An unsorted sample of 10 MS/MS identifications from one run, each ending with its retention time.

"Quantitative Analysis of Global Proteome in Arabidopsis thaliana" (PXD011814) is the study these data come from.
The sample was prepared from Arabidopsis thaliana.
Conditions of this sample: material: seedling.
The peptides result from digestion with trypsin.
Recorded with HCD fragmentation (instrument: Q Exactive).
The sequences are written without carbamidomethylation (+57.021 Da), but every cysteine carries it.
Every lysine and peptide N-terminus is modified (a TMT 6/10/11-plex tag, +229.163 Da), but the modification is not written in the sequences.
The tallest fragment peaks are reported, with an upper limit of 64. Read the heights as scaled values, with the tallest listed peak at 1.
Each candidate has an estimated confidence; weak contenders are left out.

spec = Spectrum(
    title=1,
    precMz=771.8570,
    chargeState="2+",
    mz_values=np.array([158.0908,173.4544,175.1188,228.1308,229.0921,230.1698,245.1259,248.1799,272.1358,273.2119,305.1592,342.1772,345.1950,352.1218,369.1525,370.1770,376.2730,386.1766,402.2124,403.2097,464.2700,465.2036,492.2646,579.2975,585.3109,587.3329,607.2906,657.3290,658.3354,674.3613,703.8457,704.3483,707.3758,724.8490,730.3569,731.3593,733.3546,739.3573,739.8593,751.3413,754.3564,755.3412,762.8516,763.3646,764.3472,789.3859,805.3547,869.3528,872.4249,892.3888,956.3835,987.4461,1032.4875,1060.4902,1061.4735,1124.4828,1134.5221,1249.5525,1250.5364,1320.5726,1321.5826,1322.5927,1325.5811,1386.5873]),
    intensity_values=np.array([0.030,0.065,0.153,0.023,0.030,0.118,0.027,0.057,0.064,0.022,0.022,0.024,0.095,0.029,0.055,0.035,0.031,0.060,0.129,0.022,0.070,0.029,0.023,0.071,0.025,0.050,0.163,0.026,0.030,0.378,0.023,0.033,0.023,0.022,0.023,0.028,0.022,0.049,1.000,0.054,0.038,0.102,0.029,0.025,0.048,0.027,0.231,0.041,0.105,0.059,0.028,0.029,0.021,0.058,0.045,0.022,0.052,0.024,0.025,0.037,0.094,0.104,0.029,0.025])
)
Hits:
* DFDM(+15.99)DSPAPFR [very high]
Identified fragments:
| m/z | ion |
|---|---|
| 158.09 | y_1-NH3 |
| 175.12 | y_1 |
| 230.17 | whole tag |
| 305.16 | y_2-NH3 |
| 345.20 | b_1 |
| 402.21 | y_3-NH3 |
| 464.27 | a_2 |
| 492.26 | b_2 |
| 579.30 | a_3 |
| 587.33 | y_5 |
| 607.29 | b_3 |
| 657.33 | y_6-NH3 |
| 674.36 | y_6 |
| 739.86 | parent-CH4SO++ |
| 762.85 | parent-H2O++ |
| 789.39 | y_7 |
| 805.35 | b_5-CH4SO |
| 869.35 | b_5 |
| 872.42 | y_8-CH4SO |
| 892.39 | b_6-CH4SO |
| 956.38 | b_6 |
| 987.45 | y_9-CH4SO |
| 1124.48 | b_8 |
| 1134.52 | y_10-CH4SO |
tR = 23.4 min

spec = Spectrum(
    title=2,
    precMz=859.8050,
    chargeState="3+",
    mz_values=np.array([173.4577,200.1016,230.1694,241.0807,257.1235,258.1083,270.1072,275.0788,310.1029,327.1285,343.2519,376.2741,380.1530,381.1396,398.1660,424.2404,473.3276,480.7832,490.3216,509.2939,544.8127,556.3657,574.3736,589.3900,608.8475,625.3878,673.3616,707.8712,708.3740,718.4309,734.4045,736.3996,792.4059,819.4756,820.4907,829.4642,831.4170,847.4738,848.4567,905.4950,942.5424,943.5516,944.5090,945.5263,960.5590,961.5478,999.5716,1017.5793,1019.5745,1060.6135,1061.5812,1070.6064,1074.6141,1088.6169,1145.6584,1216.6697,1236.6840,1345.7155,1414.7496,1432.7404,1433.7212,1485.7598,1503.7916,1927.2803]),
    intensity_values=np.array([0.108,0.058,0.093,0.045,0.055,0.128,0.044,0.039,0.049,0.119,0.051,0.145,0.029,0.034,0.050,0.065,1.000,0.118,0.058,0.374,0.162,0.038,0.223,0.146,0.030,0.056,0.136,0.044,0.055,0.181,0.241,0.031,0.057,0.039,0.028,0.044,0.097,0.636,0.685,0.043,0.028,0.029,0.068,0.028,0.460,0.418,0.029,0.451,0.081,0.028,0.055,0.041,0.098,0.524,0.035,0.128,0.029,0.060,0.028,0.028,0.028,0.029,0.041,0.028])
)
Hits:
* IFVEELGAQESALLNCTPK [very high]
Identified fragments:
| m/z | ion |
|---|---|
| 200.10 | int AQ |
| 230.17 | whole tag |
| 257.12 | int GAQ |
| 258.11 | int QE |
| 275.08 | int NC |
| 343.25 | b_1 |
| 376.27 | y_1 |
| 473.33 | y_2 |
| 490.32 | b_2 |
| 556.37 | y_3-H2O |
| 574.37 | y_3 |
| 589.39 | b_3 |
| 718.43 | b_4 |
| 734.40 | y_4 |
| 819.48 | a_5 |
| 829.46 | b_5-H2O |
| 831.42 | y_5-NH3 |
| 847.47 | b_5 |
| 942.54 | b_6-H2O |
| 943.55 | b_6-H2O isotope |
| 944.51 | y_6-NH3 |
| 960.56 | b_6 |
| 999.57 | b_7-H2O |
| 1017.58 | b_7 |
| 1070.61 | b_8-H2O |
| 1074.61 | y_7 |
| 1088.62 | b_8 |
| 1145.66 | y_8 |
| 1216.67 | b_9 |
| 1345.72 | b_10 |
| 1414.75 | b_11-H2O |
| 1432.74 | b_11 |
| 1503.79 | b_12 |
tR = 35.0 min

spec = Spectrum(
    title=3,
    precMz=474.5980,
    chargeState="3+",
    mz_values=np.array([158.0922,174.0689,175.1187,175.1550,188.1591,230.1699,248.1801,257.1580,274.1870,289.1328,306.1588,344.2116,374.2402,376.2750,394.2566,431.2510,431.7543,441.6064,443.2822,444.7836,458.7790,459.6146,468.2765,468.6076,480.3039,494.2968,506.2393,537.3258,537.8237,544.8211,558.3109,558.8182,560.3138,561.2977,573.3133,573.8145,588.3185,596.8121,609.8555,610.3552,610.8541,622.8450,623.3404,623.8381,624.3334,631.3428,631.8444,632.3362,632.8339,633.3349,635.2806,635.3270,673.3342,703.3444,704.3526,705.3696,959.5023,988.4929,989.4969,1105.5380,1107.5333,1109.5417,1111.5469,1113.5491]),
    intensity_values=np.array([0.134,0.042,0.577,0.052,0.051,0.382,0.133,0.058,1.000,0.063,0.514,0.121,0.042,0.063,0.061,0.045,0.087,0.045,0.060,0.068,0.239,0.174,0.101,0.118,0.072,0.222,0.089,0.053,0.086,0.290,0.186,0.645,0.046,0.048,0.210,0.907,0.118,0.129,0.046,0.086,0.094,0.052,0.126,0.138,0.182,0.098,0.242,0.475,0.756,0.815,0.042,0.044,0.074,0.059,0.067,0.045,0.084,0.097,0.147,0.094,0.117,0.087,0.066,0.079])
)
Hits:
* AKEEAEMR [very high]
Identified fragments:
| m/z | ion |
|---|---|
| 158.09 | y_1-NH3 |
| 175.12 | y_1 |
| 230.17 | whole tag |
| 289.13 | y_2-NH3 |
| 306.16 | y_2 |
| 394.26 | b_3++ |
| 458.78 | b_4++ |
| 494.30 | b_5++ |
| 506.24 | y_4 |
| 558.82 | b_6++ |
| 561.30 | y_7++ |
| 624.33 | b_7++ |
| 635.28 | y_5 |
tR = 12.5 min

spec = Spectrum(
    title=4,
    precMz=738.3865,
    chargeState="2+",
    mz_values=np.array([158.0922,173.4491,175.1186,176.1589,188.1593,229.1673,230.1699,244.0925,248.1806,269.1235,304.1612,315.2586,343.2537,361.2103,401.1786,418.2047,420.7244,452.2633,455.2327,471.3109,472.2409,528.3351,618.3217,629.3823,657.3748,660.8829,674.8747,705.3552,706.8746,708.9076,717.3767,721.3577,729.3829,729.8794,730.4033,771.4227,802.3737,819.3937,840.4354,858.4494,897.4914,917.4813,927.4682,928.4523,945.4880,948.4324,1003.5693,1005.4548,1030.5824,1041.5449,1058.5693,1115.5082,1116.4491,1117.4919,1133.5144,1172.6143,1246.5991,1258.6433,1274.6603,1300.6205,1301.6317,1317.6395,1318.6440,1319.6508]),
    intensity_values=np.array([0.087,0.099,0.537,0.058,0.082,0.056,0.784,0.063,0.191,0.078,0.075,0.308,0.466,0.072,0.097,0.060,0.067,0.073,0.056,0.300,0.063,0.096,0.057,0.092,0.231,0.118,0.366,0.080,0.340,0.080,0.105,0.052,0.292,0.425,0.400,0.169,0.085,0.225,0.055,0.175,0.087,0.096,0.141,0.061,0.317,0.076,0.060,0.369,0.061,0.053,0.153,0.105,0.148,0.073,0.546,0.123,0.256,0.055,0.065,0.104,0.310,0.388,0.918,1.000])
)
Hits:
* LQGENSSLNER [very high]
Identified fragments:
| m/z | ion |
|---|---|
| 158.09 | y_1-NH3 |
| 175.12 | y_1 |
| 230.17 | whole tag |
| 244.09 | int EN |
| 304.16 | y_2 |
| 315.26 | a_1 |
| 343.25 | b_1 |
| 401.18 | y_3-NH3 |
| 418.20 | y_3 |
| 471.31 | b_2 |
| 528.34 | b_3 |
| 618.32 | y_5 |
| 629.38 | a_4 |
| 657.37 | b_4 |
| 705.36 | y_6 |
| 729.38 | parent-H2O++ |
| 729.88 | parent-NH3++ |
| 771.42 | b_5 |
| 802.37 | y_7-NH3 |
| 819.39 | y_7 |
| 840.44 | b_6-H2O |
| 858.45 | b_6 |
| 917.48 | a_7 |
| 927.47 | b_7-H2O |
| 928.45 | b_7-NH3 |
| 945.49 | b_7 |
| 948.43 | y_8 |
| 1005.45 | y_9 |
| 1041.54 | b_8-NH3 |
| 1058.57 | b_8 |
| 1115.51 | y_10-H2O |
| 1133.51 | y_10 |
| 1172.61 | b_9 |
| 1301.63 | b_10 |
tR = 16.0 min

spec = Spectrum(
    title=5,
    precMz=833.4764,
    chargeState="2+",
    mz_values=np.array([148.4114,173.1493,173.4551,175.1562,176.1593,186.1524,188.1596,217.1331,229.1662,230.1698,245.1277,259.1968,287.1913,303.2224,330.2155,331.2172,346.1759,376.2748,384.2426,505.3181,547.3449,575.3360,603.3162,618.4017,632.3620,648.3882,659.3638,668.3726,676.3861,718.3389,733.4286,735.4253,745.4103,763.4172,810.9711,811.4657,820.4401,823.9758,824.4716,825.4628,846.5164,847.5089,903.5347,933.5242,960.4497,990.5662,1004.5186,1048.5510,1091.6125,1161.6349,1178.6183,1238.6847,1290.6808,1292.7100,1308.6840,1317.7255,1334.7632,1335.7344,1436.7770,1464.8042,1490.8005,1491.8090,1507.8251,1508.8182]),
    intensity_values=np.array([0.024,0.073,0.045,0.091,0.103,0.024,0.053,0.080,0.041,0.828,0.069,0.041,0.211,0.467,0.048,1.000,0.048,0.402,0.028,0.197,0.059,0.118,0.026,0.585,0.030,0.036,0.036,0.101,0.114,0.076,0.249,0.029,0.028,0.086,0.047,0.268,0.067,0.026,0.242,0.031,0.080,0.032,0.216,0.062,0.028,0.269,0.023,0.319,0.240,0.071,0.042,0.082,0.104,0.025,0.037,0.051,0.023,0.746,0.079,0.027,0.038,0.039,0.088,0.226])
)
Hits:
* TPFTSGLDLEK [very high]
Identified fragments:
| m/z | ion |
|---|---|
| 217.13 | int PF-CO |
| 230.17 | whole tag |
| 245.13 | int PF |
| 303.22 | a_1 |
| 331.22 | b_1 |
| 346.18 | int PFT |
| 376.27 | y_1 |
| 505.32 | y_2 |
| 547.34 | a_3 |
| 575.34 | b_3 |
| 603.32 | int PFTSGL |
| 618.40 | y_3 |
| 648.39 | a_4 |
| 659.36 | y_10-H2O++ |
| 668.37 | y_10++ |
| 676.39 | b_4 |
| 733.43 | y_4 |
| 735.43 | a_5 |
| 745.41 | b_5-H2O |
| 763.42 | b_5 |
| 820.44 | b_6 |
| 824.47 | parent-H2O++ |
| 846.52 | y_5 |
| 903.53 | y_6 |
| 933.52 | b_7 |
| 990.57 | y_7 |
| 1048.55 | b_8 |
| 1091.61 | y_8 |
| 1161.63 | b_9 |
| 1238.68 | y_9 |
| 1290.68 | b_10 |
| 1317.73 | y_10-H2O |
| 1335.73 | y_10 |
tR = 28.8 min

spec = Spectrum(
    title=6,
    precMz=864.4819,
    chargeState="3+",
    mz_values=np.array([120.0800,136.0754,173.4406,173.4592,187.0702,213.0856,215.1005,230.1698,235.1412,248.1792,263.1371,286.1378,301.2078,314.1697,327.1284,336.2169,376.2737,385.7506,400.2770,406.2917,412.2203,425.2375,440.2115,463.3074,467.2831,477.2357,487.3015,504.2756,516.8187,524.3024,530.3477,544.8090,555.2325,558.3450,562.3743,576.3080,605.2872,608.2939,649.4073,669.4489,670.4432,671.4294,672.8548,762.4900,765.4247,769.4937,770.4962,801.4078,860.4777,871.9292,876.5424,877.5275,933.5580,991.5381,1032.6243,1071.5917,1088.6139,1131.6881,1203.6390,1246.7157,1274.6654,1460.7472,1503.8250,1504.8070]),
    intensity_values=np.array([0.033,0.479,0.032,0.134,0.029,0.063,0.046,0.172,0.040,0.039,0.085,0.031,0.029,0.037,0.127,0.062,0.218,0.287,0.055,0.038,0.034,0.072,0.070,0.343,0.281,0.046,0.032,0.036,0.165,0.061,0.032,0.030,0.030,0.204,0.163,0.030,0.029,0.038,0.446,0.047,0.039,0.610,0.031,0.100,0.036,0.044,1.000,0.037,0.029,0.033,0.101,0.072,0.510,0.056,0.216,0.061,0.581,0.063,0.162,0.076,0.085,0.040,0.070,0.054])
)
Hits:
* AVSAIVYVVDAADPDNLSVSK [very high]
Identified fragments:
| m/z | ion |
|---|---|
| 136.08 | Imm-Y |
| 187.07 | int DA |
| 213.09 | int DP |
| 215.10 | int VD |
| 230.17 | whole tag |
| 263.14 | int VY |
| 286.14 | int VDA |
| 301.21 | b_1 |
| 314.17 | int VVD |
| 327.13 | int PDN |
| 376.27 | y_1 |
| 400.28 | b_2 |
| 440.21 | int PDNL |
| 463.31 | y_2 |
| 477.24 | int YVVD |
| 487.30 | b_3 |
| 530.35 | a_4 |
| 544.81 | y_8++ |
| 558.35 | b_4 |
| 562.37 | y_3 |
| 649.41 | y_4 |
| 671.43 | b_5 |
| 762.49 | y_5 |
| 770.50 | b_6 |
| 876.54 | y_6 |
| 933.56 | b_7 |
| 1032.62 | b_8 |
| 1071.59 | y_8-NH3 |
| 1088.61 | y_8 |
| 1131.69 | b_9 |
| 1203.64 | y_9 |
| 1246.72 | b_10 |
| 1274.67 | y_10 |
| 1460.75 | y_12 |
| 1503.83 | b_13 |
tR = 35.5 min

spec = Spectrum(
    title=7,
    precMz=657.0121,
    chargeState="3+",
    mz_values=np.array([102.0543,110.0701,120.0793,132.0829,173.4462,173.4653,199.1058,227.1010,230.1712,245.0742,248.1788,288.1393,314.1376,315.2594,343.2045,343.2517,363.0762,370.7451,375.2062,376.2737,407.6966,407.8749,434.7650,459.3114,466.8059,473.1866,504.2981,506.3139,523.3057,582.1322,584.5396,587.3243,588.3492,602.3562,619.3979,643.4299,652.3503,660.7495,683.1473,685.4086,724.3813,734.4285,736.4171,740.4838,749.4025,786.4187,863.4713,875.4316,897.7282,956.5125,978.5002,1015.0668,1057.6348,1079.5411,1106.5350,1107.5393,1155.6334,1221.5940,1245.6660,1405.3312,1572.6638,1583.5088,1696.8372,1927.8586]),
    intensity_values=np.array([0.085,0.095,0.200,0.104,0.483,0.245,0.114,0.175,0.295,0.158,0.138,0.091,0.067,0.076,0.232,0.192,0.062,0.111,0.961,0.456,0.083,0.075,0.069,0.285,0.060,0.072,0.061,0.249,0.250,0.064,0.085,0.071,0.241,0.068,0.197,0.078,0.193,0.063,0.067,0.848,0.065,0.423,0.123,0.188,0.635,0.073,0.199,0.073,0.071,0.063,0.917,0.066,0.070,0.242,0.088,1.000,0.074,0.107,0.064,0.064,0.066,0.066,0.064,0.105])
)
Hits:
* LYLDEDELPEM(+15.99)K [very high]
Identified fragments:
| m/z | ion |
|---|---|
| 102.05 | Imm-E |
| 199.11 | int PE-CO |
| 227.10 | int PE |
| 230.17 | whole tag |
| 245.07 | int DE |
| 315.26 | a_1 |
| 343.20 | y_4-CH4SO++ |
| 343.25 | b_1 |
| 375.21 | y_4++ |
| 376.27 | y_1 |
| 459.31 | y_2-CH4SO |
| 473.19 | int LDED |
| 506.31 | b_2 |
| 523.31 | y_2 |
| 588.35 | y_3-CH4SO |
| 619.40 | b_3 |
| 652.35 | y_3 |
| 685.41 | y_4-CH4SO |
| 734.43 | b_4 |
| 749.40 | y_4 |
| 863.47 | b_5 |
| 978.50 | b_6 |
| 1079.54 | a_7 |
| 1106.54 | y_7 |
| 1107.54 | b_7 |
tR = 28.0 min

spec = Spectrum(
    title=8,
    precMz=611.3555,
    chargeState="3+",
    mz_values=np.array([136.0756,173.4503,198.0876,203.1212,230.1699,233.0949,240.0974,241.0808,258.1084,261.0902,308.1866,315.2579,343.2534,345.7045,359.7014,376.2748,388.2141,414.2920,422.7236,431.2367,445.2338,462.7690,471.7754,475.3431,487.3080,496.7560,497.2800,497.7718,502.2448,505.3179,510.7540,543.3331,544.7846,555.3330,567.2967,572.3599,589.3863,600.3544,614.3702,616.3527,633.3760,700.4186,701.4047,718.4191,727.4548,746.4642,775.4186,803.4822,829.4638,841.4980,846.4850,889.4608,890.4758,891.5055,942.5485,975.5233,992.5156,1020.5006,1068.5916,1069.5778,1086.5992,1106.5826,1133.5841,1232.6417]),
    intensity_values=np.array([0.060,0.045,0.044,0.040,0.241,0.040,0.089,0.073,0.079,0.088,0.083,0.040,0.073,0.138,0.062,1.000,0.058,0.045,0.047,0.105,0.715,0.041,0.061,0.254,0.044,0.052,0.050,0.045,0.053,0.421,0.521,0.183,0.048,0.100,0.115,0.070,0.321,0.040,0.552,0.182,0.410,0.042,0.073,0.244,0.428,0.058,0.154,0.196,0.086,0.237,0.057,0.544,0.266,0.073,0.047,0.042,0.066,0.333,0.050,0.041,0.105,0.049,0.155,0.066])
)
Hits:
* IAEALNTSGLQEK [very high]
Identified fragments:
| m/z | ion |
|---|---|
| 230.17 | whole tag |
| 240.10 | int QE-H2O |
| 258.11 | int QE |
| 308.19 | y_3-H2O++ |
| 315.26 | a_1 |
| 343.25 | b_1 |
| 376.27 | y_1 |
| 414.29 | b_2 |
| 487.31 | y_2-H2O |
| 505.32 | y_2 |
| 543.33 | b_3 |
| 614.37 | b_4 |
| 616.35 | y_3-NH3 |
| 633.38 | y_3 |
| 727.45 | b_5 |
| 746.46 | y_4 |
| 803.48 | y_5 |
| 841.50 | b_6 |
| 942.55 | b_7 |
| 1068.59 | b_9-H2O |
| 1069.58 | b_9-NH3 |
| 1086.60 | b_9 |
tR = 26.0 min

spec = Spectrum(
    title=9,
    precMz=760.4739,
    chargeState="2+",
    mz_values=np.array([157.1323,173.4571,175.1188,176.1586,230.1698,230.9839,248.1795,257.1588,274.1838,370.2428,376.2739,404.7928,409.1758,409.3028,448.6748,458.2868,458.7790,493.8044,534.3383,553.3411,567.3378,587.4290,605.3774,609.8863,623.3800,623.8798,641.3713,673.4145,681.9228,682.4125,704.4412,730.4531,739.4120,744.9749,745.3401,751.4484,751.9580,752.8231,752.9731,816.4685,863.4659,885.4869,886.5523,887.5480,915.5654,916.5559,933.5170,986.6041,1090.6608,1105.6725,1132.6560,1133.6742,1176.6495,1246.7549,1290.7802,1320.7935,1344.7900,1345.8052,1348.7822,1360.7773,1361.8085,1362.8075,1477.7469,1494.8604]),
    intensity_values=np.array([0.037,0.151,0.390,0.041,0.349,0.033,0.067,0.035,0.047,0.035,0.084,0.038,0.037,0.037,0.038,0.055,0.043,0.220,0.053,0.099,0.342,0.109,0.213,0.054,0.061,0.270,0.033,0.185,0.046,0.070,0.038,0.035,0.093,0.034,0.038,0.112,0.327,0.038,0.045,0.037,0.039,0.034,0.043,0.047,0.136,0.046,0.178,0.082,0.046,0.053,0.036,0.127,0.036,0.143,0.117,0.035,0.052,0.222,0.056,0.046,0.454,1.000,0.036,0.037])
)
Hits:
* KAQEAFLVR [very high]
Identified fragments:
| m/z | ion |
|---|---|
| 175.12 | y_1 |
| 230.17 | whole tag |
| 257.16 | y_2-NH3 |
| 274.18 | y_2 |
| 370.24 | y_3-NH3 |
| 458.29 | b_4++ |
| 493.80 | b_5++ |
| 534.34 | y_4 |
| 567.34 | b_6++ |
| 587.43 | b_1 |
| 605.38 | y_5 |
| 623.88 | b_7++ |
| 673.41 | b_8++ |
| 751.96 | parent-NH3++ |
| 915.57 | b_4 |
| 933.52 | y_8 |
| 986.60 | b_5 |
| 1105.67 | a_6 |
| 1133.67 | b_6 |
| 1246.75 | b_7 |
tR = 19.8 min

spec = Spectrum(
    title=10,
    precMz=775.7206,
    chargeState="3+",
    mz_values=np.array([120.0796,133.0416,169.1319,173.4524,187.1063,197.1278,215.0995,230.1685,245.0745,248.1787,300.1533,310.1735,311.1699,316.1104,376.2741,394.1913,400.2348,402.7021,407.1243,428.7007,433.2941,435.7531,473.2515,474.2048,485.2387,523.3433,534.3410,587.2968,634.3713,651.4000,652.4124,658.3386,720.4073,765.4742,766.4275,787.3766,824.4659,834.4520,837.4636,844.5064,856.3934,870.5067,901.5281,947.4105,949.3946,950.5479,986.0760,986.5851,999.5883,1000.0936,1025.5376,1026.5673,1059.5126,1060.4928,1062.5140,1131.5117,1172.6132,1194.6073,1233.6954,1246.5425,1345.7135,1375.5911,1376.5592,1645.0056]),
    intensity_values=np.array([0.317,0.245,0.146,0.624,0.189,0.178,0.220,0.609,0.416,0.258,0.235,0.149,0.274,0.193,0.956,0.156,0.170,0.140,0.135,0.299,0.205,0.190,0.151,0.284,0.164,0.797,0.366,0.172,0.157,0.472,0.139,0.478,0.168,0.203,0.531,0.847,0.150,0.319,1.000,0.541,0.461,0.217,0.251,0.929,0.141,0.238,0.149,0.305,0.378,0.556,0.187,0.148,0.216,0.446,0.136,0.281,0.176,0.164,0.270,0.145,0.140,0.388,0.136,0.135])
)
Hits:
* NENAECLADEIADQFK [very high]
Identified fragments:
| m/z | ion |
|---|---|
| 120.08 | Imm-F |
| 133.04 | Imm-C(cam) |
| 230.17 | whole tag |
| 245.07 | int DE |
| 300.15 | int LAD |
| 316.11 | int ADE |
| 376.27 | y_1 |
| 473.25 | b_2 |
| 523.34 | y_2 |
| 587.30 | b_3 |
| 634.37 | y_3-NH3 |
| 651.40 | y_3 |
| 658.34 | b_4 |
| 766.43 | y_4 |
| 787.38 | b_5 |
| 837.46 | y_5 |
| 947.41 | b_6 |
| 950.55 | y_6 |
| 1060.49 | b_7 |
| 1131.51 | b_8 |
| 1194.61 | y_8 |
| 1246.54 | b_9 |
| 1375.59 | b_10 |
tR = 34.1 min